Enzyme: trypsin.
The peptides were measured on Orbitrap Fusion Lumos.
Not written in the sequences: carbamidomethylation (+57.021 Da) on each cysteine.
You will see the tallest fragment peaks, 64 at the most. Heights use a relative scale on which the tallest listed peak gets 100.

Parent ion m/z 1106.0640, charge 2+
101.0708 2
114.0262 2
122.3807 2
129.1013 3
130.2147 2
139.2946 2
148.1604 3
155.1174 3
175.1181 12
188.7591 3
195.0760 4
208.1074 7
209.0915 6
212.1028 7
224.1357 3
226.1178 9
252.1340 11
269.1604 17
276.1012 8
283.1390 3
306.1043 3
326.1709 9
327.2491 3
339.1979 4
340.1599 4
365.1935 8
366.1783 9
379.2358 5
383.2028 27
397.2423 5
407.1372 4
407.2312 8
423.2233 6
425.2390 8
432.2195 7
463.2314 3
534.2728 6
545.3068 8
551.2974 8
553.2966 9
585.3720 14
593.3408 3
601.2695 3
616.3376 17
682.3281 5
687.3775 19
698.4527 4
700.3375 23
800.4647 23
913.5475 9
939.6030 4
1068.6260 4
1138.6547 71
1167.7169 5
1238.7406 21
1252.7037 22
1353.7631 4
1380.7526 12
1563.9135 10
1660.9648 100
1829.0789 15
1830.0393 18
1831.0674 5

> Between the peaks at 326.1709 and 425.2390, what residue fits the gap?
A gap of 99.0681 fits valine (V), residue mass 99.0684.

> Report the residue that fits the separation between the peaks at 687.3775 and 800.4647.
The spacing comes out at 113.0872. That corresponds to leucine or isoleucine (L/I), residue mass 113.0841.

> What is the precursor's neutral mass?
By the relation M = (m/z − 1.00728) × 2, M is 2210.113 Da.

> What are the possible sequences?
{"[-17.0265]-QLTVQM[+15.9949]MQNPQILAALQER": 0.95}

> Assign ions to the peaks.
y10 (1138.6547), b6 (700.3375), y7 (800.4647), y11 (1252.7037), y6 (687.3775), y5 (616.3376), y1 (175.1181), y12 (1380.7526), y8 (913.5475), b3 (326.1709), b5 (553.2966), b4 (425.2390), b4-H2O (407.2312), y4 (545.3068), y3 (432.2195), a4 (397.2423), b6-H2O (682.3281), internal QNP (340.1599), imm. Q (101.0708)

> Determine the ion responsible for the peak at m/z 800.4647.
The peak at m/z 800.4647 comes from y7, that is, the last 7 residues (LAALQER), charge 1+.

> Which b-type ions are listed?
b3, b4, b5 and b6.

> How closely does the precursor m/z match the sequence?
The computed m/z is 1106.0667; the error is therefore -2.4 ppm.

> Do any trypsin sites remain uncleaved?
No site was missed.